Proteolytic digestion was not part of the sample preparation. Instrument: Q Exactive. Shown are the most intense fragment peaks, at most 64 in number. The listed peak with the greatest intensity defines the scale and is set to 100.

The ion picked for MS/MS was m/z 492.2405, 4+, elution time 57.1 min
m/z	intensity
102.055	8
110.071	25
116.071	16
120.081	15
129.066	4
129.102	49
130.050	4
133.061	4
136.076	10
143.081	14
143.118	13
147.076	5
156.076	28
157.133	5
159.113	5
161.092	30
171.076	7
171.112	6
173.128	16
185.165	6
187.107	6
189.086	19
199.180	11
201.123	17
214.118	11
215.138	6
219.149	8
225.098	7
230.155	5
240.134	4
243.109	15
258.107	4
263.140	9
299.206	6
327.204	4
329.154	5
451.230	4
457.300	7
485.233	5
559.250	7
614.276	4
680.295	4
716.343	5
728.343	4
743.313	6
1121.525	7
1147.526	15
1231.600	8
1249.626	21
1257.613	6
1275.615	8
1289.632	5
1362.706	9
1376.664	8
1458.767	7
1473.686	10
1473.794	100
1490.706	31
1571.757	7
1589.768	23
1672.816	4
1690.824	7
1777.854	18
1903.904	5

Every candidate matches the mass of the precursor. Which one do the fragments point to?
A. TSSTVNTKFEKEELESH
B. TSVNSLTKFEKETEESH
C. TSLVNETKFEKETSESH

The answer is A.

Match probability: 0.99
Interpreted peaks: {"imm. E": 102.06, "imm. H": 110.07, "imm. F": 120.08, "y1": 156.08, "a2": 161.09, "b2-H2O": 171.08, "internal TV-CO": 173.13, "b2": 189.09, "internal TV": 201.12, "internal VN": 214.12, "y2-H2O": 225.10, "y2": 243.11, "b3-H2O": 258.11, "y4": 485.23, "y5": 614.28, "y6": 743.31, "y9": 1147.53, "y10-H2O": 1257.61, "y10": 1275.62, "y11": 1376.66, "y12-NH3": 1473.69, "y12": 1490.71, "y13-H2O": 1571.76, "y13": 1589.77, "y14-H2O": 1672.82, "y14": 1690.82, "y15": 1777.85}